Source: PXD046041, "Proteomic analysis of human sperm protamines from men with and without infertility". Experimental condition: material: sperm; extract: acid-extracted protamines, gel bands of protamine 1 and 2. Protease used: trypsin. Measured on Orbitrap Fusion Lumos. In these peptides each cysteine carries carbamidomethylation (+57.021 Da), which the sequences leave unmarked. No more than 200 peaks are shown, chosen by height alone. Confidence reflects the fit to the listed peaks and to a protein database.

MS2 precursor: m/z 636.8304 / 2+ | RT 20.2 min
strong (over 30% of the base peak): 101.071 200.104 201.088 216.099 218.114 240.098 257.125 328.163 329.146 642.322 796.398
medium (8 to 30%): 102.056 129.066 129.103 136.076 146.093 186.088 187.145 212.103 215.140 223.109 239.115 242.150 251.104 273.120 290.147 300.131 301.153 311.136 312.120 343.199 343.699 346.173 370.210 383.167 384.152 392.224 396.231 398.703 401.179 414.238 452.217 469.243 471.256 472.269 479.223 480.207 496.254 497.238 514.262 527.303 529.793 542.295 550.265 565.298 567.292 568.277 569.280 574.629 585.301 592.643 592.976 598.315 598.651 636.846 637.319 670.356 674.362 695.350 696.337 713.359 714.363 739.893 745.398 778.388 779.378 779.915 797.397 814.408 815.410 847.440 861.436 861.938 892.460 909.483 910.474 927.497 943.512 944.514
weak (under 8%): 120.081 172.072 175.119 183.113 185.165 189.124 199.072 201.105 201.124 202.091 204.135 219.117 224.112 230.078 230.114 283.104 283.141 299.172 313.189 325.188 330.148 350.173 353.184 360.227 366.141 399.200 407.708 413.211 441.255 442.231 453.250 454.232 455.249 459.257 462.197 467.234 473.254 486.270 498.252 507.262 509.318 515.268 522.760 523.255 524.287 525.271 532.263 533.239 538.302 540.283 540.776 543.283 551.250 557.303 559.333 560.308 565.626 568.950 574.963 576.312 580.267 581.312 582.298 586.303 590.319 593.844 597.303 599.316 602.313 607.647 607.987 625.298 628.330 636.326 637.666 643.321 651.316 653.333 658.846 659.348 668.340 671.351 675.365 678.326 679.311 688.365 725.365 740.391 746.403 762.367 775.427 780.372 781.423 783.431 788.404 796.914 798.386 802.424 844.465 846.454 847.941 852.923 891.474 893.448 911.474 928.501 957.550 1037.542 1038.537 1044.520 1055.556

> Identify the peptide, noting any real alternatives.
TNGQLAQTLQQA (confidence 99%)

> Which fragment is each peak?
y2 218.114
y3 346.173
y4 459.257
y5 560.308
y6 688.365
b2 216.099
b3 273.120
b4 401.179
b5 514.262
b6 585.301
b7 713.359
b8 814.408
b9 927.497
b10 1055.556
y2-H2O 200.104
y2-NH3 201.088
y3-H2O 328.163
y3-NH3 329.146
y4-NH3 442.231
y5-H2O 542.295
y5-NH3 543.283
y6-H2O 670.356
b2-NH3 199.072
b4-H2O 383.167
b4-NH3 384.152
b5-H2O 496.254
b5-NH3 497.238
b6-H2O 567.292
b6-NH3 568.277
b7-H2O 695.350
b7-NH3 696.337
b8-H2O 796.398
b9-H2O 909.483
b9-NH3 910.474
b10-H2O 1037.542
a5 486.270
a6 557.303
internal AQT-H2O 283.141
internal GQL 299.172
internal NGQ 300.131
internal AQT 301.153
internal QLA 313.189
internal QTL-H2O 325.188
internal QTL 343.199
internal LQQ 370.210
internal LAQT 414.238
internal QTLQ 471.256
Q immonium 101.071
y2-H2O M+1 201.105
y2-NH3 M+1 202.091
y2 M+1 219.117
y3-NH3 M+1 330.148
b5 M+1 515.268
b6-NH3 M+1 569.280
b6 M+1 586.303
b7 M+1 714.363
b8-H2O M+1 797.397
b8 M+1 815.410
b9-NH3 M+1 911.474
b9 M+1 928.501

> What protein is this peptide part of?
Chymotrypsin-like elastase family member 1 (CELA1, Q9UNI1), residues 155 to 166.

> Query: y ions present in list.
y2, y3, y4, y5 and y6.